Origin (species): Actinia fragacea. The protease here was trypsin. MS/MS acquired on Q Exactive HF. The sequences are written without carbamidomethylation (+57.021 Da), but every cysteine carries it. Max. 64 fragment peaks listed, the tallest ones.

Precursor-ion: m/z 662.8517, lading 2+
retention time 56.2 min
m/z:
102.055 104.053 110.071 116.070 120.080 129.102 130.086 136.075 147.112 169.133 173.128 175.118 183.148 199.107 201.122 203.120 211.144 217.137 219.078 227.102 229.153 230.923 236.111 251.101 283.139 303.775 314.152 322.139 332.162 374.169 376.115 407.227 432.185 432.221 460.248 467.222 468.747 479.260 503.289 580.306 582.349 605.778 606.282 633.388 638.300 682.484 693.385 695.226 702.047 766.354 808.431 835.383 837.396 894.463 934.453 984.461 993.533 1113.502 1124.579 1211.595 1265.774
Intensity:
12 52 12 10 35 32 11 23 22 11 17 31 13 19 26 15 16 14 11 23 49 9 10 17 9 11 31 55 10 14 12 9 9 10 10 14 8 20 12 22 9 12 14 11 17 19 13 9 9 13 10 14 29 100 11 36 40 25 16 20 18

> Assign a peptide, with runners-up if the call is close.
LSMVSNLLYER
Est. probability: 99%

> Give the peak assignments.
175.118: y1 | 467.222: y3 | 580.306: y4 | 693.385: y5 | 894.463: y7 | 993.533: y8 | 1124.579: y9 | 1211.595: y10 | 201.122: b2 | 332.162: b3 | 314.152: b3-18 | 173.128: a2 | 102.055: imm(E) | 104.053: imm(M) | 136.075: imm(Y)

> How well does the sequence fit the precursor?
The theoretical m/z is 662.8501, which gives an error of +2.4 ppm.

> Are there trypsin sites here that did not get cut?
Zero missed sites.